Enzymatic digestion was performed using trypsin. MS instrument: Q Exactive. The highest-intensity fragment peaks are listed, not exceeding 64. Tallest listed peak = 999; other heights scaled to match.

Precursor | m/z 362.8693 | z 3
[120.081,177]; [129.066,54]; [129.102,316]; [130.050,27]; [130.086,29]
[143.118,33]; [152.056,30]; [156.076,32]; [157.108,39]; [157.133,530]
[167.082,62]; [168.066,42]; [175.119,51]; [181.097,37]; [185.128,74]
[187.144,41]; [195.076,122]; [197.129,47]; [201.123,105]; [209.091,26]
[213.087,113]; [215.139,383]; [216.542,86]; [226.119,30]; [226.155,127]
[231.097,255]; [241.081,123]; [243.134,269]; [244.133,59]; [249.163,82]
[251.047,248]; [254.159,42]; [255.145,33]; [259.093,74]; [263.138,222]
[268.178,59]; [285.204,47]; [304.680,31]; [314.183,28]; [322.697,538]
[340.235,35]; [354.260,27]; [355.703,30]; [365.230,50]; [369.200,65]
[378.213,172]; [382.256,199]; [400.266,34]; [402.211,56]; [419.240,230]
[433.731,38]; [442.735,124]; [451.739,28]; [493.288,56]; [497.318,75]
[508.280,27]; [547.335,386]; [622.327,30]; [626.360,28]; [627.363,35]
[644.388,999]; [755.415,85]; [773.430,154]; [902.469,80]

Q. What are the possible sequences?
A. ALEEPKRPF
Probability: 99%
Alternatives: none

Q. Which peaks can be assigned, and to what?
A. {"Imm-F": 120.081, "a(2)": 157.133, "b(2)": 185.128, "internal-LE-CO": 215.139, "internal-PK": 226.155, "internal-EE-CO": 231.097, "internal-EE-H2O": 241.081, "internal-LE": 243.134, "internal-RP": 254.159, "internal-EE": 259.093, "y(2)": 263.138, "internal-KR": 285.204, "y(5)-NH3++": 314.183, "y(5)++": 322.697, "y(6)-H2O++": 378.213, "internal-PKR": 382.256, "y(3)-NH3": 402.211, "y(3)": 419.240, "y(7)-H2O++": 442.735, "y(7)++": 451.739, "y(8)++": 508.280, "y(4)": 547.335, "y(5)-NH3": 627.363, "y(5)": 644.388, "y(6)-H2O": 755.415, "y(6)": 773.430, "y(7)": 902.469}